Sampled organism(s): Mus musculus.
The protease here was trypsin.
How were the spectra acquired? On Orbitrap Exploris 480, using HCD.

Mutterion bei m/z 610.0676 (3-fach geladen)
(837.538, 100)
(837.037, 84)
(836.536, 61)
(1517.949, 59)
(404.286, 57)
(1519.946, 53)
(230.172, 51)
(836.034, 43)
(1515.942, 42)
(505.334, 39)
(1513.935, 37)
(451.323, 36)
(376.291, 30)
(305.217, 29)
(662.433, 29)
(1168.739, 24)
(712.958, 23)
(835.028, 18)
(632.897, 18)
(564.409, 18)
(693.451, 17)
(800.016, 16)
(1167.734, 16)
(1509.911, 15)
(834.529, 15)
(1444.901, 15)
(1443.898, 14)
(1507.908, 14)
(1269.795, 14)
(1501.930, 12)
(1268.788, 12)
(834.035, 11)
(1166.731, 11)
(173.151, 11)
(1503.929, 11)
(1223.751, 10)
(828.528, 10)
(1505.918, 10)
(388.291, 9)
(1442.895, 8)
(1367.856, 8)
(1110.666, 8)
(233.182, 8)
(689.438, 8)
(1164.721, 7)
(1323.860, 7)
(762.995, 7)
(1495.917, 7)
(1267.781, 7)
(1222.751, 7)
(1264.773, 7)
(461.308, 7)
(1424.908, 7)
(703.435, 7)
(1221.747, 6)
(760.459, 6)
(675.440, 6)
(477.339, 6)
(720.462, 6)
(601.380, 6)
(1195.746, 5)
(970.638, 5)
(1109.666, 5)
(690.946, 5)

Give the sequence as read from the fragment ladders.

For the precursor at m/z 610.0676 in charge state 3+, the neutral mass is 1827.181 Da.

From the C-terminus, the y series, with water plus one proton (19.018) as its origin:
y1 451.323: +432.305 = K(+304.21)
y2 564.409: +113.086 = L/I
y3 693.451: +129.042 = E
y? 1323.860: +630.409 = a gap of unknown composition
y? 1424.908: +101.048 = T
Step from the last y ion to MH+: 403.28 = V with the terminal +304.21

b ladder as read from the N-terminus, with a proton (1.007) as the base:
b1 404.286: +403.279 = V with the terminal +304.21
b2 505.334: +101.048 = T
b4 703.435: +198.101 = a mass that would fit P + T

The complement of y 693.451 lies 432.31 from b 703.435: K(+304.21)

Together the steps give (+304.21)-VT[gap 198.101]K(+304.21)ELK(+304.21), with each open stretch written as its mass. L is written for L/I.

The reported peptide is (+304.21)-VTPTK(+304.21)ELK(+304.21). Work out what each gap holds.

PT weighs 198.100, for the gap of 198.101.
The peptide's calculated mass is 1827.165 Da.

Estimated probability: 99%
Labelled peaks: 305.217 is intact tag, 376.291 is a(1)+, 404.286 is b(1)+, 451.323 is y(1)+, 477.339 is a(2)+, 505.334 is b(2)+, 564.409 is y(2)+, 632.897 is b(6)++, 662.433 is y(6)++, 675.440 is y(3)-H2O+, 689.438 is b(7)++, 693.451 is y(3)+, 703.435 is b(4)+, 712.958 is y(7)++, 760.459 is internal PTK(+304.21)E, 1323.860 is y(6)+, 1424.908 is y(7)+